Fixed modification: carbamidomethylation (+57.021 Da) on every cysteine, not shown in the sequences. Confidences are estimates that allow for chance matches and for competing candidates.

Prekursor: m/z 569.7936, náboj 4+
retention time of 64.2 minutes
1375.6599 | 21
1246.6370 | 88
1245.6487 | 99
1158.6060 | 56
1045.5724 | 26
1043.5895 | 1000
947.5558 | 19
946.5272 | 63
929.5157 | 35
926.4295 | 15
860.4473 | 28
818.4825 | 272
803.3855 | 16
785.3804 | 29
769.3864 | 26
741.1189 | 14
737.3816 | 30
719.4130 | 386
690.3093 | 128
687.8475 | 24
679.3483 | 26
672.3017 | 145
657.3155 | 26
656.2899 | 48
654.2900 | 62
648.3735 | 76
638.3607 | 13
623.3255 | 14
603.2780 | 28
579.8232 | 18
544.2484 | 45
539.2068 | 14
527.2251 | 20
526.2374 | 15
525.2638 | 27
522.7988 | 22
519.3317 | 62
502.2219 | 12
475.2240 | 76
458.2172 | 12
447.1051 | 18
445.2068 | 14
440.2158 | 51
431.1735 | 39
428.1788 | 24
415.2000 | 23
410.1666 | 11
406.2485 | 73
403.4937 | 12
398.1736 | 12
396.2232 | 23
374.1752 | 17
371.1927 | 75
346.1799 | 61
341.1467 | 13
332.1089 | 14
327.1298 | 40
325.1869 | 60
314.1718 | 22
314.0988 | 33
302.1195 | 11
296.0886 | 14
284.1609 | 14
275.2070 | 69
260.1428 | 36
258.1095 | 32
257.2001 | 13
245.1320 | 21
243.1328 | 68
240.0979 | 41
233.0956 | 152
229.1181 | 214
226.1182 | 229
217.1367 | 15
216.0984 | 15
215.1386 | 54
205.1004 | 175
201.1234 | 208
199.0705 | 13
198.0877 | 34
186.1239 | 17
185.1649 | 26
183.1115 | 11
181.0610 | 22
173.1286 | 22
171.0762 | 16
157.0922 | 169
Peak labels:
275.2070: y2 +KK
406.2485: y3 +M
519.3317: y4 +I
648.3735: y5 +E
719.4130: y6 +A
818.4825: y7 +V
946.5272: y8 +Q
1043.5895: y9 +P
1158.6060: y10 +D
1245.6487: y11 +S
623.3255: y11++
687.8475: y12++ +E
737.3816: y13++ +V
233.0956: b2 +TM
346.1799: b3 +L
475.2240: b4 +E
603.2780: b5 +Q
690.3093: b6 +S
803.3855: b7 +L
929.5157: y8-NH3
679.3483: y12-NH3++
672.3017: b6-H2O
785.3804: b7-H2O
205.1004: a2
173.1286: internal-SL-CO
183.1115: internal-SL-H2O
198.0877: internal-QS-H2O
201.1234: internal-SL
215.1386: internal-LE-CO
216.0984: internal-QS
217.1367: internal-ML-CO
226.1182: internal-PQ
229.1181: internal-VE
240.0979: internal-EQ-H2O
243.1328: internal-LE
245.1320: internal-ML
258.1095: internal-EQ
260.1428: internal-MK
314.0988: internal-ESD-H2O
314.1718: internal-AEI
325.1869: internal-PQV
332.1089: internal-ESD
341.1467: internal-DPQ
371.1927: internal-LEQ
374.1752: internal-MLE
396.2232: internal-PQVA
428.1788: internal-SDPQ
431.1735: internal-VESD
440.2158: internal-DPQV
525.2638: internal-PQVAE
Top candidate: TMLEQSLVESDPQVAEIMKK - high, 99%
Monoisotopic mass: 2275.1440 Da
Precursor error: +0.6 ppm
Intensity explained: 82%
Species: Sordaria macrospora
Stretches of unproven order: T1-M2

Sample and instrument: Source species: Sordaria macrospora. Sample conditions: strain: R19027 (wild type); genotype: wild type; genome: PRJNA391581; material: mycelium; time: 7 days; medium: BMM liquid medium; method: trypsin digestion, pH 8. The sample was digested using trypsin.